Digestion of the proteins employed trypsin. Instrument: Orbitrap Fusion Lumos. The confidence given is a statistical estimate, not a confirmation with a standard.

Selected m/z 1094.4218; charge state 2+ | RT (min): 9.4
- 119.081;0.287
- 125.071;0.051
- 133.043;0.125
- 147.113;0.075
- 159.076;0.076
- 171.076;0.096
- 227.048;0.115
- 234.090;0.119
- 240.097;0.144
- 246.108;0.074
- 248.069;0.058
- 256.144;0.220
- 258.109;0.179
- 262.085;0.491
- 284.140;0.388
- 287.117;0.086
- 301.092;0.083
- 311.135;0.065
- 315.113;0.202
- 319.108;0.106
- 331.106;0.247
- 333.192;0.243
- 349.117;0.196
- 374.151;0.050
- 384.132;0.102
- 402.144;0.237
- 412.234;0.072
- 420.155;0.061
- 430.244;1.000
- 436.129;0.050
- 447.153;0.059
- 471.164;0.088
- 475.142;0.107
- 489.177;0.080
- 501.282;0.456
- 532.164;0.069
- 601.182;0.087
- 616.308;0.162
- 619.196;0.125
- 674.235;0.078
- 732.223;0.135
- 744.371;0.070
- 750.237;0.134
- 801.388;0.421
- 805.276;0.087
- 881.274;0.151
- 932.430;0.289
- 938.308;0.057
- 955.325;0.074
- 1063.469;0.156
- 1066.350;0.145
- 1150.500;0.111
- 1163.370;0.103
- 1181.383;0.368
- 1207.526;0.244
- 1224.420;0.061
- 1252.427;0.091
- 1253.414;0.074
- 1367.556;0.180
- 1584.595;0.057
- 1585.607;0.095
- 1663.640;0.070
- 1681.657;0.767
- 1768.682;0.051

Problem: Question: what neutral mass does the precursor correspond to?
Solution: 2186.829 Da, found by subtracting 1.00728 from the m/z and multiplying the difference by 2.

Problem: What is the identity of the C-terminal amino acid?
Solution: Lysine, symbol K.

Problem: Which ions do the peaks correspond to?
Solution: imm. C(cam) (133.043) | y1 (147.113) | SA internal (159.076) | a2 (234.090) | SAS internal (246.108) | C(cam)S internal (248.069) | PW-CO internal (256.144) | b2 (262.085) | PW internal (284.140) | PGC(cam) internal (315.113) | C(cam)SA internal (319.108) | b3-H2O (331.106) | y2 (333.192) | b3 (349.117) | b4-H2O (402.144) | y3-H2O (412.234) | b4 (420.155) | y3 (430.244) | C(cam)GSM internal (436.129) | PGC(cam)C(cam) internal (475.142) | b5-H2O (489.177) | y4 (501.282) | PGC(cam)C(cam)G internal (532.164) | y5 (616.308) | PGC(cam)C(cam)GS internal (619.196) | y6 (744.371) | y7 (801.388) | y8 (932.430) | y9 (1063.469) | y10 (1150.500) | y11 (1207.526) | y12 (1367.556) | y14 (1584.595) | y14 iso1 (1585.607) | y15-H2O (1663.640) | y15 (1681.657) | y16 (1768.682)

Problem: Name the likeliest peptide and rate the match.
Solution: TC(cam)SASPGC(cam)C(cam)GSMMGQDAPWK, confident

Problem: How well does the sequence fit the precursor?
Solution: Computed m/z 1094.4229, giving -1.0 ppm error.